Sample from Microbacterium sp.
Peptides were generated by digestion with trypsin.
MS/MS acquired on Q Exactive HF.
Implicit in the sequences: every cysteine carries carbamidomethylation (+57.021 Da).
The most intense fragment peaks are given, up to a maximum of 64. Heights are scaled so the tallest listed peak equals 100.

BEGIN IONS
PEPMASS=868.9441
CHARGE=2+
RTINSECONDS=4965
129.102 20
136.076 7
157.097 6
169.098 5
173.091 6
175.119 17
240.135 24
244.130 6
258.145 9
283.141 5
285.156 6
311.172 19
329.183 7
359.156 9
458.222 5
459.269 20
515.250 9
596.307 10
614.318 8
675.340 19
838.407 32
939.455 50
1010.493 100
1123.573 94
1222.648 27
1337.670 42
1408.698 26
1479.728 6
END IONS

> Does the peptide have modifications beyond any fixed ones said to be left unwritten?
No, none to report.

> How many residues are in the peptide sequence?
17 residues long.

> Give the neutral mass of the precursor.
1735.874 Da, which is the difference m/z − 1.00728 multiplied by 2.

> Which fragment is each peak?
  1010.49 y_9
  1123.57 y_10
  939.46 y_8
  1337.67 y_12
  838.41 y_7
  1222.65 y_11
  1408.70 y_13
  240.14 b_3-H2O
  129.10 a_2
  459.27 y_4
  675.34 y_6
  311.17 b_4-H2O
  175.12 y_1
  596.31 b_7-H2O
  258.15 b_3
  359.16 int TAAD
  515.25 b_6
  614.32 b_7
  136.08 Y immonium
  329.18 b_4
  157.10 b_2
  173.09 int TA
  1479.73 y_14
  285.16 int GNL
  244.13 int TAA

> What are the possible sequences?
GVTAADVIATYSEGNLR
Probability correct: 99%

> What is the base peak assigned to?
The peak at m/z 1010.493 is the ion y_9, which here means the last 9 residues (ATYSEGNLR), charge 1+.

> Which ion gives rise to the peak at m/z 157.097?
You are looking at b_2 at m/z 157.097, which corresponds to the first 2 residues (GV), charge 1+.